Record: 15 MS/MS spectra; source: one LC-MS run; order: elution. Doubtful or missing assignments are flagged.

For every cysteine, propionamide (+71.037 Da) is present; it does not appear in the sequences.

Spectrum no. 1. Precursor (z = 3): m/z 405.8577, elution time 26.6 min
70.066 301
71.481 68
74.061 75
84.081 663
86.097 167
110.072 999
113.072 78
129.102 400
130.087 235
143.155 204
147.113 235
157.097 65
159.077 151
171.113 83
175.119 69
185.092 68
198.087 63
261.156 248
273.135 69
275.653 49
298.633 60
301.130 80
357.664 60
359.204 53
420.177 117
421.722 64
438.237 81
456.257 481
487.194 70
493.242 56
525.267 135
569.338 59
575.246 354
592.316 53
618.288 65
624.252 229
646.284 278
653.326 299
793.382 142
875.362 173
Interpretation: HYGEHVCTAK (0.99)
Mods: only the fixed ones
Cleavages seen: 5 of 9
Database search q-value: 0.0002
Assignments: 110.072 [imm. H]; 84.081 [imm. K-NH3]; 129.102 [y1-H2O]; 147.113 [y1]; 130.087 [y1-NH3]; 624.252 [b5]; 301.130 [b2]; 74.061 [y1(2+)]; 487.194 [b4]; 273.135 [a2]; 493.242 [y4]; 592.316 [y5]

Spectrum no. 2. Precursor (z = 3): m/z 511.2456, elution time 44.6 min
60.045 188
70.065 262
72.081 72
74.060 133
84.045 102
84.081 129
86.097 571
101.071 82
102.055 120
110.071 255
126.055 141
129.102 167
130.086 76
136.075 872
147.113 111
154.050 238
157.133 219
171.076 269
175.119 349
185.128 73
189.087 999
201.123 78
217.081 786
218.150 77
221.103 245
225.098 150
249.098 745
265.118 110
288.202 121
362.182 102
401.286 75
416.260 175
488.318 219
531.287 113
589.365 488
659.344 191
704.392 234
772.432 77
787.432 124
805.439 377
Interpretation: YESHPVCADLQAK (0.60)
Assignments: 136.075 [imm. Y]; 86.097 [imm. L/I]; 70.065 [imm. P]; 110.071 [imm. H]; 60.045 [imm. S]; 129.102 [y1-H2O]; 74.060 [y1(2+)]; 84.081 [imm. K-NH3]; 102.055 [imm. E]; 147.113 [y1]; 265.118 [a2]; 84.045 [imm. E-H2O]; 101.071 [imm. Q]; 201.123 [y2-NH3]; 218.150 [y2]; 130.086 [y1-NH3]; 72.081 [imm. V]
Apparently also in the isolation window: SETDTSLIR, 2+, precursor 511.26. Ions: 175.119 [y1]; 217.081 [b2]; 288.202 [y2]; 401.286 [y3]; 488.318 [y4]; 589.365 [y5]; 704.392 [y6]; 805.439 [y7]

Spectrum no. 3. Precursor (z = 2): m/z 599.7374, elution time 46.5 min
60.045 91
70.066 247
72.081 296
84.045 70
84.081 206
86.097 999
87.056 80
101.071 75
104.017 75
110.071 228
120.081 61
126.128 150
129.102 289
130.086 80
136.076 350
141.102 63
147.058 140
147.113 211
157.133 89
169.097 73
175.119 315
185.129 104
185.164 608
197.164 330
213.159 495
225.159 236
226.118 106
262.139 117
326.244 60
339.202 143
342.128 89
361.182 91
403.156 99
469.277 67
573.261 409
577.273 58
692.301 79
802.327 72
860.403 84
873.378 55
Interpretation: SNCMDCLDR (0.90)
Mods: only the fixed ones
Cleavages seen: 3 of 8
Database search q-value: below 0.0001
Assignments: 86.097 [imm. L/I]; 175.119 [y1]; 60.045 [a1]; 87.056 [imm. N]; 692.301 [y5]; 577.273 [y4]
Apparently also in the isolation window: IVLANDPDADR, 2+, precursor 599.81. Ions: 213.159 [b2]; 326.244 [b3]; 361.182 [y3]; 573.261 [y5]; 802.327 [y7]

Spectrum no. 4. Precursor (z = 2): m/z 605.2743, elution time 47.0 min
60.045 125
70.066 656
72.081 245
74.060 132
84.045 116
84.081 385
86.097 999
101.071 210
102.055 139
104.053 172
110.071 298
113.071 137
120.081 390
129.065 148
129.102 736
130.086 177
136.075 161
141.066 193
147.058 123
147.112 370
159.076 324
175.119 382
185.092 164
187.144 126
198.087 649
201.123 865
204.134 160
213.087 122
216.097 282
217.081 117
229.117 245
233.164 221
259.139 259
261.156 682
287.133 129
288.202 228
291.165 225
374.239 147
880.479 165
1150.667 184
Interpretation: DLETSCSDIR (0.55) or TGGGGEAAAYNNK (0.05)
Assignments for the first candidate: 86.097 [imm. L/I]; 201.123 [a2]; 175.119 [y1]; 229.117 [b2]; 288.202 [y2]; 102.055 [imm. E]; 74.060 [imm. T]; 60.045 [imm. S]; 84.045 [imm. E-H2O]

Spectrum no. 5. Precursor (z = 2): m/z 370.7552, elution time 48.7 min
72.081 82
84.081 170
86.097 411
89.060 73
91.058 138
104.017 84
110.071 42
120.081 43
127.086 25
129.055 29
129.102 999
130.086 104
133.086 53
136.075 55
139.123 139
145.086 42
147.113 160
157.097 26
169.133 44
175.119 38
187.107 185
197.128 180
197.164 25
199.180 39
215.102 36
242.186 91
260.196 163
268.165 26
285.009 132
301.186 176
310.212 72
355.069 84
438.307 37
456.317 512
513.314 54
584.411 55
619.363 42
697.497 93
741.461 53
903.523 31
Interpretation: KIPAALK (0.85)
Mods: none
Cleavages seen: 3 of 6
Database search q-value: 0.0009
Assignments: 129.102 [y1-H2O]; 86.097 [imm. L/I]; 197.128 [b4-NH3(2+)]; 84.081 [imm. K-NH3]; 260.196 [y2]; 147.113 [y1]; 130.086 [y1-NH3]; 242.186 [b2]

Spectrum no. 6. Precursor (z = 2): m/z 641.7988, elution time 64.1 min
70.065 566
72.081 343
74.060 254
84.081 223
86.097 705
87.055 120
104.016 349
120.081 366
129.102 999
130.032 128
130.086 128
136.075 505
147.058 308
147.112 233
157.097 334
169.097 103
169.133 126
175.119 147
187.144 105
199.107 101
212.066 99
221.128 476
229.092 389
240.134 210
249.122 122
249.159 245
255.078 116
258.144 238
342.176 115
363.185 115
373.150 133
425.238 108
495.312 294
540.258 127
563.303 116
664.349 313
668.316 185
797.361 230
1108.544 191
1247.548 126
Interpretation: CPTLEQYAMR (0.99)
Mods: only the fixed ones
Cleavages seen: 6 of 9
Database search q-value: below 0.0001
Assignments: 86.097 [imm. L/I]; 70.065 [imm. P]; 136.075 [imm. Y]; 147.058 [a1]; 74.060 [imm. T]; 797.361 [y6]; 1108.544 [y9]; 668.316 [y5]; 175.119 [y1]; 373.150 [b3]; 540.258 [y4]

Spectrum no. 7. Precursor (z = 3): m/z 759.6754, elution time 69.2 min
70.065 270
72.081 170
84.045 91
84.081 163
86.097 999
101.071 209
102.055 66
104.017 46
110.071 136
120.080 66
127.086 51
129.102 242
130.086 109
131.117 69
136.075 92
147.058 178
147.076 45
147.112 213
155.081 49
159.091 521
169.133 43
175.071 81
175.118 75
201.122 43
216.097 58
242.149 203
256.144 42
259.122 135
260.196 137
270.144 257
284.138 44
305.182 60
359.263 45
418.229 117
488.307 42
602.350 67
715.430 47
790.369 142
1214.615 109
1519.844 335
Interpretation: KGGPGSECAEWAWGPCTPSSK (0.60)
Assignments: 159.091 [imm. W]; 70.065 [imm. P]; 129.102 [y1-H2O]; 147.112 [y1]; 84.081 [imm. K-NH3]; 790.369 [y7]; 418.229 [y4]; 130.086 [y1-NH3]; 84.045 [imm. E-H2O]; 102.055 [imm. E]

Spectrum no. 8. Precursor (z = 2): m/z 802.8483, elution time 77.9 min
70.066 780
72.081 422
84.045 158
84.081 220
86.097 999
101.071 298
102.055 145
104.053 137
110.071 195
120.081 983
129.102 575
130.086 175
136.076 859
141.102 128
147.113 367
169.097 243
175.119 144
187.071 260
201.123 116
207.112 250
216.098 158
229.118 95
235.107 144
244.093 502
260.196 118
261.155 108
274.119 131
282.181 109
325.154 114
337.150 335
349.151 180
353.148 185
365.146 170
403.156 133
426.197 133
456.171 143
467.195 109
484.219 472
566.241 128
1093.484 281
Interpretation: FSGGYPALMDCMNK (0.90)
Mods: only the fixed ones
Cleavages seen: 6 of 13
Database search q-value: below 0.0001
Assignments: 86.097 [imm. L/I]; 120.081 [imm. F]; 136.076 [imm. Y]; 70.066 [imm. P]; 129.102 [y1-H2O]; 147.113 [y1]; 1093.484 [y9]; 207.112 [a2]; 169.097 [int. PA]; 84.081 [imm. K-NH3]; 349.151 [b4]; 130.086 [y1-NH3]; 365.146 [int. SGGY]; 235.107 [b2]; 104.053 [imm. M]; 274.119 [b3-H2O]; 141.102 [int. PA-CO]; 566.241 [y4]; 282.181 [int. PAL]; 261.155 [y2]

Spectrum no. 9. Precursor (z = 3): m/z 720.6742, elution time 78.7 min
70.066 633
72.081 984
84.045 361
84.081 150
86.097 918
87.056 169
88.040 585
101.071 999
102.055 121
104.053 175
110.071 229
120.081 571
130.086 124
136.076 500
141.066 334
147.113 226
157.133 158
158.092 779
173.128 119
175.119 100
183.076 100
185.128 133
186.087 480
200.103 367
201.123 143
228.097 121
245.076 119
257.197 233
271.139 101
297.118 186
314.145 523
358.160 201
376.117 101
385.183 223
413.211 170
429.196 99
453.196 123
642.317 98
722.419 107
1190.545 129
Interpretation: SEHGPISFFPESGQPECLK (0.60)
Assignments: 101.071 [imm. Q]; 86.097 [imm. L/I]; 70.066 [imm. P]; 120.081 [imm. F]; 84.045 [imm. E-H2O]; 110.071 [imm. H]; 147.113 [y1]; 84.081 [imm. K-NH3]; 130.086 [y1-NH3]; 102.055 [imm. E]; 642.317 [y5-H2O]
Apparently also in the isolation window: NAQAIEDMVGYAQETQHEK, 3+, precursor 721.33. Ions: 186.087 [b2]; 314.145 [b3]; 385.183 [b4]; 413.211 [y3]; 1190.545 [y10]

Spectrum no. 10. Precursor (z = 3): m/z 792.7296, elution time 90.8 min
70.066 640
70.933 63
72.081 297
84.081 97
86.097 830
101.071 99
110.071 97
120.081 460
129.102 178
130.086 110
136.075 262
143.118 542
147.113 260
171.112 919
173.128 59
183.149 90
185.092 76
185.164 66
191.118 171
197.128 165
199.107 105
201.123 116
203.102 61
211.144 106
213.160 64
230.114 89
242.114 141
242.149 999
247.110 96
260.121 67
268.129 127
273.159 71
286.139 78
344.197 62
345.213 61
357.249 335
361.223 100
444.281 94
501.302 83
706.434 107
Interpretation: GIAFPTSISVNNCVCHFSPLK (0.90)
Mods: only the fixed ones
Cleavages seen: 5 of 20
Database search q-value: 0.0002
Assignments: 242.149 [b3]; 171.112 [b2]; 86.097 [imm. L/I]; 70.066 [imm. P]; 143.118 [a2]; 120.081 [imm. F]; 357.249 [y3]; 72.081 [imm. V]; 147.113 [y1]; 129.102 [y1-H2O]; 268.129 [int. PTS-H2O]; 201.123 [int. SI]; 130.086 [y1-NH3]; 211.144 [int. PL]; 199.107 [int. PT]; 110.071 [imm. H]; 84.081 [imm. K-NH3]; 444.281 [y4]; 183.149 [int. PL-CO]; 286.139 [int. PTS]; 185.092 [int. SP]; 173.128 [int. SI-CO]

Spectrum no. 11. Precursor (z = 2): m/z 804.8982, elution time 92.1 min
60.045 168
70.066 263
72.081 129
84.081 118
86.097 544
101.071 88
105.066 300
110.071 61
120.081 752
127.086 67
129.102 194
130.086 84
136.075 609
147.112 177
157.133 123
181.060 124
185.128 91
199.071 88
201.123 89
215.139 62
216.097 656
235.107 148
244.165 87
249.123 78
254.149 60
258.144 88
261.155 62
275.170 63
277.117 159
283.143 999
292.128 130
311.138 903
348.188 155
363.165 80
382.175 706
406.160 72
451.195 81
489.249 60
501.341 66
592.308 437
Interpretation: SQFEELCAELLQK (0.90)
Mods: only the fixed ones
Cleavages seen: 5 of 12
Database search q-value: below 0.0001
Assignments: 120.081 [imm. F]; 216.097 [b2]; 86.097 [imm. L/I]; 129.102 [y1-H2O]; 147.112 [y1]; 60.045 [a1]; 84.081 [imm. K-NH3]; 258.144 [y2-NH3]; 101.071 [imm. Q]; 199.071 [b2-NH3]; 130.086 [y1-NH3]; 363.165 [b3]; 406.160 [int. FEE]; 501.341 [y4]; 275.170 [y2]

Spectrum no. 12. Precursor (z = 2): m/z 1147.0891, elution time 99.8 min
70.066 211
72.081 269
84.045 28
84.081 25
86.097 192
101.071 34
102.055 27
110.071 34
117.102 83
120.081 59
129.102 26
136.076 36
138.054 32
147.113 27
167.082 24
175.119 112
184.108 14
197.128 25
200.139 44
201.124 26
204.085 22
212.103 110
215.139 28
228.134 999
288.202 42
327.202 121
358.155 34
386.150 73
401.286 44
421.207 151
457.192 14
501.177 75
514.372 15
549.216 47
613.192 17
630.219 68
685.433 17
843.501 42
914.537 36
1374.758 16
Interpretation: VQVPNCDEIFYAGTGNLLLR (0.90)
Mods: only the fixed ones
Cleavages seen: 9 of 19
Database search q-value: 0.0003
Assignments: 228.134 [b2]; 72.081 [imm. V]; 70.066 [imm. P]; 86.097 [imm. L/I]; 327.202 [b3]; 175.119 [y1]; 212.103 [int. PN]; 501.177 [int. PNCD]; 386.150 [int. PNC]; 630.219 [int. PNCDE]; 120.081 [imm. F]; 401.286 [y3]; 200.139 [a2]; 288.202 [y2]; 843.501 [y8]; 136.076 [imm. Y]; 914.537 [y9]; 101.071 [imm. Q]; 84.045 [imm. E-H2O]; 102.055 [imm. E]; 197.128 [int. VP]; 685.433 [y6]; 514.372 [y4]; 184.108 [int. PN-CO]

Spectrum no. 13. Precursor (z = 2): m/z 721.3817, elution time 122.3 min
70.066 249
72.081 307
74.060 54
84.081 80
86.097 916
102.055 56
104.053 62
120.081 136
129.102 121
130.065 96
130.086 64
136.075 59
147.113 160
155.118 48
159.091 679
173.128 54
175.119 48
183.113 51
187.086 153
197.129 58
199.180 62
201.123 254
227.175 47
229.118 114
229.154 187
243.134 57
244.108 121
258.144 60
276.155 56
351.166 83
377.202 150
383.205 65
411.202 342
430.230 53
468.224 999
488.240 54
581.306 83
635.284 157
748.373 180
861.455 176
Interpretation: [Gln->pyro-Glu]-QLWGLLIEETEK (0.99)
Mods: cyclisation to pyroglutamate on the N-terminus
Cleavages seen: 8 of 11
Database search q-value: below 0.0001
Assignments: 468.224 [b4]; 86.097 [imm. L/I]; 159.091 [imm. W]; 411.202 [b3]; 748.373 [y6]; 861.455 [y7]; 147.113 [y1]; 635.284 [y5]; 377.202 [y3]; 244.108 [int. WG]; 129.102 [y1-H2O]; 581.306 [b5]; 84.081 [imm. K-NH3]; 383.205 [a3]; 130.086 [y1-NH3]; 199.180 [int. LL-CO]; 258.144 [y2-H2O]; 197.129 [a2]; 243.134 [int. IE]; 276.155 [y2]; 102.055 [imm. E]; 74.060 [imm. T]; 227.175 [int. LL]

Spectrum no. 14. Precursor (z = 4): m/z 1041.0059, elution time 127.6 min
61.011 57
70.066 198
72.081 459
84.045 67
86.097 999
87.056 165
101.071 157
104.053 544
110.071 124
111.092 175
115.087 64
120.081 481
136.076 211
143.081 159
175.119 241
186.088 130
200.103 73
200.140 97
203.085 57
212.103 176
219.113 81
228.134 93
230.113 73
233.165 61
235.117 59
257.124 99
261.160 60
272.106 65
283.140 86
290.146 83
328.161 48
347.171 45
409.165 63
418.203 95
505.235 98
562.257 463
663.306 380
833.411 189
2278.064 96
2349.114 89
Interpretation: CPHPLTFDVNNPLHLDYVMAAANLFAQTYGLTGSQDR (0.90)
Mods: only the fixed ones
Cleavages seen: 11 of 36
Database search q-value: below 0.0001
Assignments: 86.097 [imm. L/I]; 104.053 [imm. M]; 120.081 [imm. F]; 562.257 [y5]; 72.081 [imm. V]; 663.306 [y6]; 175.119 [y1]; 136.076 [imm. Y]; 70.066 [imm. P]; 833.411 [y8]; 212.103 [int. NP]; 87.056 [imm. N]; 143.081 [int. AA]; 101.071 [imm. Q]; 186.088 [int. AN]; 110.071 [imm. H]; 257.124 [int. AAN]; 505.235 [y4]; 200.140 [int. NL-CO]; 2278.064 [b19]; 418.203 [y3]; 228.134 [int. NL]; 2349.114 [b20]; 290.146 [y2]; 219.113 [int. FA]; 230.113 [int. QT]; 200.103 [int. AQ]; 84.045 [imm. Q-NH3]; 272.106 [b2]; 115.087 [int. AA-CO]; 409.165 [b3]; 233.165 [int. LF-CO]; 261.160 [int. LF]; 235.117 [int. PH]; 203.085 [int. MA]; 328.161 [int. VNN]; 347.171 [int. FAQ]

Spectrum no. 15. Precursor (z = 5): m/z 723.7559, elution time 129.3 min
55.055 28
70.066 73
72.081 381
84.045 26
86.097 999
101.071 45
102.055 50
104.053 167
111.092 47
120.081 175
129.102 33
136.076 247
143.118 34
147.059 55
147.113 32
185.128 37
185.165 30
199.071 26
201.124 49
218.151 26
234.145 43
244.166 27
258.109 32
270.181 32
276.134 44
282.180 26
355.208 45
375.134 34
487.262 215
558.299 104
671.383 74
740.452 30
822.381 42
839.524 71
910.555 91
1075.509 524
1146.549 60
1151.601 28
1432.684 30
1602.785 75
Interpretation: FQSSAVMALQEACEAYLVGLFEDTNLCAIHAK (0.60)
Assignments: 86.097 [imm. L/I]; 72.081 [imm. V]; 136.076 [imm. Y]; 120.081 [imm. F]; 104.053 [imm. M]; 1602.785 [y14]; 102.055 [imm. E]; 201.124 [y2-NH3]; 101.071 [imm. Q]; 355.208 [y3]; 276.134 [b2]; 822.381 [b8]; 185.128 [int. AL]; 375.134 [int. EAC]; 129.102 [y1-H2O]; 258.109 [int. QE]; 147.113 [y1]; 270.181 [int. LVG]; 1432.684 [y12]; 218.151 [y2]; 84.045 [imm. E-H2O]
Apparently also in the isolation window: LSVLDLVVALAPCADEAAISK, 3+, precursor 723.74. Ions: 234.145 [y2]; 740.452 [b7]; 839.524 [b8]; 910.555 [b9]; 1075.509 [y10]; 1146.549 [y11]

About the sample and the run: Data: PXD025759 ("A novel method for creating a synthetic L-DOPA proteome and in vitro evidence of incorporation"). Source species: Homo sapiens. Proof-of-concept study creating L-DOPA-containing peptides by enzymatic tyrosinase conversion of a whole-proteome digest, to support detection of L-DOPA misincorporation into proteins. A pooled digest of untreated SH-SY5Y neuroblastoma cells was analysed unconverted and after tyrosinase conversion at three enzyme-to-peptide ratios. SH-SY5Y pellets lysed in urea/thiourea/C7BzO, reduced (TCEP), acrylamide-alkylated, trypsin digested, C18 cleaned; pooled digest reacted with tyrosinase (borate, ascorbate, hydroxylamine, 30 °C 4 h), 3 kDa filtered; nanoLC C18 140 min, Q Exactive Plus DDA top12. Sample conditions: strain: SH-SY5Y; material: cell lysate tryptic digest (pooled, untreated cells); treatment: none (unconverted control digest); dose: none. The protease used was trypsin.